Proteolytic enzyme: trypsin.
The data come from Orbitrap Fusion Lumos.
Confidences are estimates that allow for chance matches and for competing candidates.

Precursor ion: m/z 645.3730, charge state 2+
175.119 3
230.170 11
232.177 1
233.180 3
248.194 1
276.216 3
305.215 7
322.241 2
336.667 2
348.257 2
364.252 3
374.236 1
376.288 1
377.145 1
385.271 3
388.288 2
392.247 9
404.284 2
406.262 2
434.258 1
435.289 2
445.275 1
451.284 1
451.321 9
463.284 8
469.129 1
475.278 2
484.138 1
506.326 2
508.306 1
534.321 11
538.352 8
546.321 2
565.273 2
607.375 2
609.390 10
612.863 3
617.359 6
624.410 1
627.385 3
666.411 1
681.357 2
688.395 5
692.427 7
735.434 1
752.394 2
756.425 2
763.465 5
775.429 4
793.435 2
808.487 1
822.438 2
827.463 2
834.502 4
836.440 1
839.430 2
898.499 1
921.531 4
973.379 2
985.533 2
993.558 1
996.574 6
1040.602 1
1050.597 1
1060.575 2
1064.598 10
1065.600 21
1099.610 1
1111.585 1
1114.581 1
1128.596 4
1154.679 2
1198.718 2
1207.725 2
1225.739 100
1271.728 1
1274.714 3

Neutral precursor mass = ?
It is 1288.731 Da, since (m/z − 1.00728) × 2 gives that value.

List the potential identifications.
[TMTpro]-SAAM[Oxidation]ASK[TMTpro]
Probability correct: 0.99

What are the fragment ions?
305.22 whole tag; 364.25 a1; 392.25 b1; 435.29 a2; 445.28 b2-H2O; 451.32 y1; 463.28 b2; 506.33 a3; 534.32 b3; 538.35 y2; 609.39 y3; 617.36 b4-CH4SO; 681.36 b4; 688.40 b5-CH4SO; 692.43 y4-CH4SO; 752.39 b5; 756.43 y4; 763.47 y5-CH4SO; 775.43 b6-CH4SO; 827.46 y5; 834.50 y6-CH4SO; 839.43 b6; 898.50 y6

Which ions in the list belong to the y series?
y1, y2, y3, y4, y5 and y6.

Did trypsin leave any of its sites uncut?
Missed sites: 0.

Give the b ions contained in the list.
b1, b2, b3, b4, b5 and b6.

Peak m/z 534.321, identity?
m/z 534.321 represents b3, namely the first 3 residues (SAA), charge 1+.